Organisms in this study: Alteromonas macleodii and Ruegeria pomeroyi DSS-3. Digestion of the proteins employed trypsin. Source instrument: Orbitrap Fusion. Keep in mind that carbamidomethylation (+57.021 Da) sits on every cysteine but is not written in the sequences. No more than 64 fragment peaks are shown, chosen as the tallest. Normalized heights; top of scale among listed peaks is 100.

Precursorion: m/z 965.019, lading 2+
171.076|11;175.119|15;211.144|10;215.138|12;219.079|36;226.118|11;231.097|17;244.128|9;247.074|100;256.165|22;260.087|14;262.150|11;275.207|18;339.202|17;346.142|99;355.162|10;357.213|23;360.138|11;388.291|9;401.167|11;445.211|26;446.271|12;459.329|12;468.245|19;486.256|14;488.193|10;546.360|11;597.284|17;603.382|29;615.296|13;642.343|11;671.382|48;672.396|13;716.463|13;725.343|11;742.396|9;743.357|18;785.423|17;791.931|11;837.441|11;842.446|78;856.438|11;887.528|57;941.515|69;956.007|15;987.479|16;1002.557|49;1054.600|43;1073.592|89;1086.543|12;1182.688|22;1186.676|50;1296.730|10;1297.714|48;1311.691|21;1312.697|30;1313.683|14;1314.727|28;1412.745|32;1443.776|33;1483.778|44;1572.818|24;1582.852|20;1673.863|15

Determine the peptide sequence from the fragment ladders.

Precursor m/z 965.019 at 2+ works out to 1928.023 Da neutral mass.

Reading the y ions from the C-terminus, with water plus a proton (19.018) as the start:
y2 275.207: +256.189 = maybe K + K
y3 388.291: +113.084 = L/I
y4 459.329: +71.038 = A
y5 546.360: +87.031 = S
y6 603.382: +57.022 = G
y7 716.463: +113.081 = L/I
y9 887.528: +171.065 = a gap that fits G + N (order open)
y10 1002.557: +115.029 = D
y11 1073.592: +71.035 = A
y12 1186.676: +113.084 = L/I
y13 1314.727: +128.051 = Q
y14 1443.776: +129.049 = E
y15 1572.818: +129.042 = E
y16 1673.863: +101.045 = T
What is left from the last y ion to MH+: 255.17 = a gap that fits R + V (order open)

b ions read from the N-terminal end; the starting point is a proton (1.007):
b? 256.165: +255.158 = a gap that fits R + V (order open)
b? 357.213: +101.048 = T
b? 486.256: +129.043 = E
b? 615.296: +129.040 = E
b? 743.357: +128.061 = Q
b? 856.438: +113.081 = L/I

The steps fix <gap 255.158>TEEQLAD<gap 171.065>LGSAL<gap 256.189>, where a mass stands for residues that they leave open. L = Leu or Ile.

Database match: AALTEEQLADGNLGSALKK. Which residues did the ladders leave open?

255.158 = AAL (calculated 255.158)
171.065 = GN (calculated 171.064)
256.189 = KK (calculated 256.190)
Peptide mass: 1928.021 Da (calculated).

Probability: 99%
Matched peaks: {"275.21": "y2", "388.29": "y3", "459.33": "y4", "546.36": "y5", "603.38": "y6", "716.46": "y7", "887.53": "y9", "1002.56": "y10", "1073.59": "y11", "1186.68": "y12", "1314.73": "y13", "1443.78": "y14", "1572.82": "y15", "1673.86": "y16", "837.44": "y16++", "256.17": "b3", "357.21": "b4", "486.26": "b5", "615.30": "b6", "743.36": "b7", "856.44": "b8", "1296.73": "y13-H2O", "1297.71": "y13-NH3", "339.20": "b4-H2O", "468.25": "b5-H2O", "597.28": "b6-H2O", "725.34": "b7-H2O", "956.01": "parent-H2O++", "215.14": "internal-LT", "231.10": "internal-TE", "360.14": "internal-TEE"}
Probable second peptide in the scan: DMVVADDKLVGNPQALSR (2+), giving y1 175.12, b2 247.07, y2 262.15, b3 346.14, b4 445.21, y4 446.27, y6 671.38, y7 785.42, y8 842.45, y9 941.52, b9 987.48, y10 1054.60, b10 1086.54, y11 1182.69, y13 1412.75, y14 1483.78, y15 1582.85